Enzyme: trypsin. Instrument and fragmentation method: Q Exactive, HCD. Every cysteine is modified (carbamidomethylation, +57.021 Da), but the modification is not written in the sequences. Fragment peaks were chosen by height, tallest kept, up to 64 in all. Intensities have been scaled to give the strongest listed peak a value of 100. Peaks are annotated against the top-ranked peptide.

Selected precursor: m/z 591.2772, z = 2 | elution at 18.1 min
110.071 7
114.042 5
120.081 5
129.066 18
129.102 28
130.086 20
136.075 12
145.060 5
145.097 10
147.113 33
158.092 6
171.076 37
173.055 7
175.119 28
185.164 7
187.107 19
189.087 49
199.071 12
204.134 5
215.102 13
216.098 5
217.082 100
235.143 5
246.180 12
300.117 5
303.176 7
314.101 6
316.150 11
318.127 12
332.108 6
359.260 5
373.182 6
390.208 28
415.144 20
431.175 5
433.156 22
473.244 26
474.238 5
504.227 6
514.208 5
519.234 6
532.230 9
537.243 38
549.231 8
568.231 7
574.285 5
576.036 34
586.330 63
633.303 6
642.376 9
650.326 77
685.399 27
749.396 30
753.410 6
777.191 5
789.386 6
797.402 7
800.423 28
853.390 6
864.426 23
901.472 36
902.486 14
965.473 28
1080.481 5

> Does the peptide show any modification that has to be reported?
Yes, it has oxidation on M7.

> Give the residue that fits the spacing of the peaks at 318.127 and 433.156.
A gap of 115.029 fits aspartate (D), residue mass 115.027.

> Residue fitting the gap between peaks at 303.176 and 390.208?
That is a gap of 87.032, so it matches serine (S) (residue mass 87.032).

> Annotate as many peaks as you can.
175.12 (y1 +R), 303.18 (y2 +Q), 390.21 (y3 +S), 537.24 (y4 +M(+15.99)), 650.33 (y5 +L), 749.40 (y6 +V), 864.43 (y7 +D), 965.47 (y8 +T), 217.08 (b2 +TD), 318.13 (b3 +T), 433.16 (b4 +D), 532.23 (b5 +V), 158.09 (y1-NH3), 373.18 (y3-NH3), 473.24 (y4-CH4SO), 519.23 (y4-H2O), 586.33 (y5-CH4SO), 633.30 (y5-NH3), 685.40 (y6-CH4SO), 800.42 (y7-CH4SO), 901.47 (y8-CH4SO), 474.24 (y8-H2O^2+), 199.07 (b2-H2O), 300.12 (b3-H2O), 415.14 (b4-H2O), 514.21 (b5-H2O), 189.09 (a2), 504.23 (a5), 187.11 (DV-CO internal), 215.10 (DV internal), 216.10 (SQ internal), 316.15 (TDV internal), 332.11 (DTD internal), 431.18 (DTDV internal)

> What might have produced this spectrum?
TDTDVLM(+15.99)SQR 99%

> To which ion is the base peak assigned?
You are looking at b2 at m/z 217.082, which corresponds to the first 2 residues (TD), charge 1+.